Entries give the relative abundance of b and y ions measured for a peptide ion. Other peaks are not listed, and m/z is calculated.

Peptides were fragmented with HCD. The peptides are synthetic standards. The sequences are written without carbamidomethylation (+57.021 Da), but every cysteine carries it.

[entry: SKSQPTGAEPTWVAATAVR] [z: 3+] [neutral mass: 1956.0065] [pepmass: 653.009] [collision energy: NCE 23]
| Ion m/z | Height | Annotation |
| :--- | :--- | :--- |
| 175.12 | 20 | y1+ |
| 216.13 | 40 | b2+ |
| 274.19 | 40 | y2+ |
| 344.21 | 50 | y7++ |
| 345.22 | 80 | y3+ |
| 431.22 | 80 | b4+ |
| 437.25 | 90 | y8++ |
| 443.72 | 30 | b9++ |
| 446.27 | 190 | y4+ |
| 492.24 | 20 | b10++ |
| 517.31 | 400 | y5+ |
| 536.30 | 290 | y10++ |
| 542.77 | 70 | b11++ |
| 588.35 | 999 | y6+ |
| 600.82 | 20 | y11++ |
| 629.33 | 30 | b6+ |
| 635.81 | 270 | b12++ |
| 685.34 | 330 | b13++ |
| 686.35 | 80 | b7+ |
| 687.41 | 430 | y7+ |
| 720.86 | 130 | b14++ |
| 756.38 | 60 | b15++ |
| 757.38 | 70 | b8+ |
| 763.90 | 60 | y15++ |
| 806.90 | 20 | b16++ |
| 873.49 | 140 | y8+ |
| 886.43 | 240 | b9+ |
| 974.54 | 40 | y9+ |
| 1071.59 | 50 | y10+ |
| 1084.53 | 130 | b11+ |
| 1270.61 | 60 | b12+ |

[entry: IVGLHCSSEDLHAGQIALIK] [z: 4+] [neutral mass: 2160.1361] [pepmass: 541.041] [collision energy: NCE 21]
| Ion m/z | Height | Annotation |
| :--- | :--- | :--- |
| 213.16 | 140 | b2+ |
| 532.33 | 80 | y10++ |
| 547.95 | 10 | y15+++ |
| 549.75 | 20 | b10++ |
| 593.63 | 30 | y16+++ |
| 631.33 | 20 | y17+++ |
| 650.34 | 999 | y18+++ |
| 683.36 | 310 | y19+++ |
| 813.52 | 10 | y8+ |
| 821.42 | 20 | y15++ |

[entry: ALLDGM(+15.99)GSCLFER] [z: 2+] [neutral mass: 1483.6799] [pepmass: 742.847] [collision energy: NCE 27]
| Ion m/z | Height | Annotation |
| :--- | :--- | :--- |
| 175.12 | 170 | y1+ |
| 185.13 | 999 | b2+ |
| 298.21 | 210 | b3+ |
| 304.16 | 220 | y2+ |
| 413.24 | 180 | b4+ |
| 451.23 | 310 | y3+ |
| 470.26 | 40 | b5+ |
| 508.22 | 50 | y8++ |
| 536.73 | 150 | y9++ |
| 564.31 | 120 | y4+ |
| 594.24 | 120 | y10++ |
| 617.30 | 60 | b6+ |
| 650.79 | 749 | y11++ |
| 674.32 | 20 | b7+ |
| 707.33 | 130 | y12++ |
| 724.34 | 210 | y5+ |
| 761.35 | 20 | b8+ |
| 811.38 | 160 | y6+ |
| 868.40 | 679 | y7+ |
| 921.38 | 20 | b9+ |
| 1015.43 | 140 | y8+ |
| 1034.46 | 20 | b10+ |
| 1072.46 | 480 | y9+ |
| 1181.53 | 10 | b11+ |
| 1187.48 | 699 | y10+ |
| 1300.57 | 230 | y11+ |
| 1310.58 | 20 | b12+ |

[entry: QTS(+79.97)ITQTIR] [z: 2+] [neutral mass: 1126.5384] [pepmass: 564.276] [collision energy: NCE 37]
| Ion m/z | Height | Annotation |
| :--- | :--- | :--- |
| 175.12 | 420 | y1+ |
| 230.11 | 80 | b2+ |
| 288.20 | 90 | y2+ |
| 389.25 | 200 | y3+ |
| 517.31 | 300 | y4+ |
| 618.36 | 999 | y5+ |
| 731.44 | 210 | y6+ |

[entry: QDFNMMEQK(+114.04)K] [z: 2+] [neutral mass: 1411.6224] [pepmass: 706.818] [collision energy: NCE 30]
| Ion m/z | Height | Annotation |
| :--- | :--- | :--- |
| 147.11 | 400 | y1+ |
| 244.09 | 350 | b2+ |
| 389.25 | 280 | y2+ |
| 391.16 | 200 | b3+ |
| 505.20 | 90 | b4+ |
| 517.31 | 310 | y3+ |
| 585.28 | 110 | y8++ |
| 646.35 | 450 | y4+ |
| 777.39 | 999 | y5+ |
| 908.43 | 609 | y6+ |
| 1022.48 | 519 | y7+ |
| 1169.54 | 310 | y8+ |
| 1284.57 | 110 | y9+ |

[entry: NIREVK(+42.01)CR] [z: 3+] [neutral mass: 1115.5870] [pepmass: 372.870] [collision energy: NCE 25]
| Ion m/z | Height | Annotation |
| :--- | :--- | :--- |
| 168.08 | 20 | y2++ |
| 175.12 | 70 | y1+ |
| 228.13 | 30 | b2+ |
| 253.13 | 100 | y3++ |
| 335.15 | 539 | y2+ |
| 445.24 | 999 | y6++ |
| 501.78 | 380 | y7++ |
| 505.26 | 350 | y3+ |
| 513.28 | 60 | b4+ |
| 604.32 | 20 | y4+ |
| 612.35 | 60 | b5+ |
| 733.37 | 50 | y5+ |

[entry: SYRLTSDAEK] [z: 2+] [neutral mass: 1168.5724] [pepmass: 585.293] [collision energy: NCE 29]
| Ion m/z | Height | Annotation |
| :--- | :--- | :--- |
| 147.11 | 609 | y1+ |
| 251.10 | 20 | b2+ |
| 276.16 | 150 | y2+ |
| 347.19 | 480 | y3+ |
| 407.20 | 70 | b3+ |
| 412.20 | 60 | b7++ |
| 447.72 | 80 | b8++ |
| 460.25 | 20 | y8++ |
| 520.29 | 30 | b4+ |
| 549.25 | 30 | y5+ |
| 621.34 | 50 | b5+ |
| 650.30 | 50 | y6+ |
| 708.37 | 30 | b6+ |
| 763.38 | 60 | y7+ |
| 823.39 | 999 | b7+ |
| 894.43 | 460 | b8+ |
| 1023.47 | 959 | b9+ |

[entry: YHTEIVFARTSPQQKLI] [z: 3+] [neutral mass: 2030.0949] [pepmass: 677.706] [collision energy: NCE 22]
| Ion m/z | Height | Annotation |
| :--- | :--- | :--- |
| 132.10 | 20 | y1+ |
| 245.19 | 140 | y2+ |
| 301.13 | 729 | b2+ |
| 373.28 | 40 | y3+ |
| 402.18 | 90 | b3+ |
| 501.34 | 10 | y4+ |
| 531.22 | 50 | b4+ |
| 571.34 | 20 | y10++ |
| 644.30 | 70 | b5+ |
| 644.87 | 50 | y11++ |
| 653.33 | 90 | b11++ |
| 694.41 | 100 | y12++ |
| 726.45 | 20 | y6+ |
| 743.37 | 10 | b6+ |
| 750.95 | 70 | y13++ |
| 765.89 | 100 | b13++ |
| 815.47 | 150 | y14++ |
| 829.92 | 240 | b14++ |
| 865.99 | 999 | y15++ |
| 893.97 | 170 | b15++ |

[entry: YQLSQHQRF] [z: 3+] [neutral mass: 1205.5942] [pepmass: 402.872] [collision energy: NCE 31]
| Ion m/z | Height | Annotation |
| :--- | :--- | :--- |
| 166.09 | 240 | y1+ |
| 292.13 | 170 | b2+ |
| 294.16 | 290 | y4++ |
| 322.19 | 260 | y2+ |
| 358.19 | 40 | y5++ |
| 401.70 | 390 | y6++ |
| 405.21 | 30 | b3+ |
| 450.25 | 829 | y3+ |
| 458.24 | 160 | y7++ |
| 522.27 | 40 | y8++ |
| 587.30 | 999 | y4+ |
| 715.36 | 300 | y5+ |
| 802.40 | 739 | y6+ |
| 915.48 | 60 | y7+ |

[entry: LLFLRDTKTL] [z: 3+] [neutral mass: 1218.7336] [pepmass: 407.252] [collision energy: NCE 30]
| Ion m/z | Height | Annotation |
| :--- | :--- | :--- |
| 132.10 | 440 | y1+ |
| 227.18 | 262 | b2+ |
| 233.15 | 868 | y2+ |
| 361.24 | 48 | y3+ |
| 423.76 | 143 | y7++ |
| 462.29 | 107 | y4+ |
| 497.29 | 999 | y8++ |
| 544.83 | 178 | b9++ |
| 553.83 | 416 | y9++ |
| 733.42 | 143 | y6+ |
| 846.50 | 178 | y7+ |
| 993.57 | 107 | y8+ |

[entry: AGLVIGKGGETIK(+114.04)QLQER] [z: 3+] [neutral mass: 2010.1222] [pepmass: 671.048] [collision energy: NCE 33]
| Ion m/z | Height | Annotation |
| :--- | :--- | :--- |
| 129.07 | 80 | b2+ |
| 175.12 | 370 | y1+ |
| 242.15 | 829 | b3+ |
| 304.16 | 200 | y2+ |
| 341.22 | 480 | b4+ |
| 432.22 | 450 | y3+ |
| 458.25 | 260 | y6++ |
| 514.80 | 110 | y7++ |
| 545.30 | 719 | y4+ |
| 673.36 | 999 | y5+ |
| 686.86 | 60 | y11++ |
| 750.91 | 280 | y12++ |
| 779.42 | 969 | y13++ |
| 835.96 | 929 | y14++ |
| 882.50 | 90 | b10+ |
| 885.50 | 460 | y15++ |
| 915.50 | 819 | y6+ |
| 970.55 | 80 | y17++ |
| 983.55 | 130 | b11+ |
| 1028.58 | 140 | y7+ |
| 1096.64 | 110 | b12+ |
| 1129.63 | 190 | y8+ |
| 1315.70 | 110 | y10+ |
| 1372.72 | 250 | y11+ |